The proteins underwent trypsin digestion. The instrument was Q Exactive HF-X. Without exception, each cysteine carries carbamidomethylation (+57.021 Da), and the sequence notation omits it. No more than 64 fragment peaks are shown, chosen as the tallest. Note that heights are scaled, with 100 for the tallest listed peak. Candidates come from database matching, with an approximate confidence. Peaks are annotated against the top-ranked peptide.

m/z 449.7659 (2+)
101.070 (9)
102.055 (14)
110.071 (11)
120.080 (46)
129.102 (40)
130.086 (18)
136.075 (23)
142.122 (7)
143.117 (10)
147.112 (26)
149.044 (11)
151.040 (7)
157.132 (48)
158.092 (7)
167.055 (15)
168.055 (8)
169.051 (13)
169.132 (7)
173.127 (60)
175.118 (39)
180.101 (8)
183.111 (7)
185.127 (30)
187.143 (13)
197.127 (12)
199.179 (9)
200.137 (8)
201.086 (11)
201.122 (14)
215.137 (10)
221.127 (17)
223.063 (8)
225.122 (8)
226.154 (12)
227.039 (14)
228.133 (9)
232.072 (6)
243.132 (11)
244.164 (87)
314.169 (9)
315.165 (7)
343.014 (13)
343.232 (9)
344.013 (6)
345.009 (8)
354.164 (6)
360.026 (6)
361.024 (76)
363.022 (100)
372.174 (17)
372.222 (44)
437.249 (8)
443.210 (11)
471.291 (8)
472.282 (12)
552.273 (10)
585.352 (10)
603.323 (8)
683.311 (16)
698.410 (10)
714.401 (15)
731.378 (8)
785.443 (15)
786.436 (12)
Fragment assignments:
147.11 → y1
244.16 → y2
343.23 → y3
585.35 → y5
714.40 → y6
785.44 → y7
185.13 → b2
314.17 → b3
129.10 → y1-H2O
130.09 → y1-NH3
226.15 → y2-H2O
157.13 → a2
354.16 → int. EIE-H2O
372.17 → int. EIE
443.21 → int. AEIE
102.06 → imm(E)
Assignment: LAEIEVPK
Probability: 99%
Runners-up: none
PTMs: none | Elemental formula: C41H71N9O13 | Monoisotopic mass: 897.5171 Da | Precursor error: +0.1 ppm | Bonds covered: 6 of 7 | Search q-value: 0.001 | Precursor neutral mass: 897.517 Da | Order taken from the database: I4-E5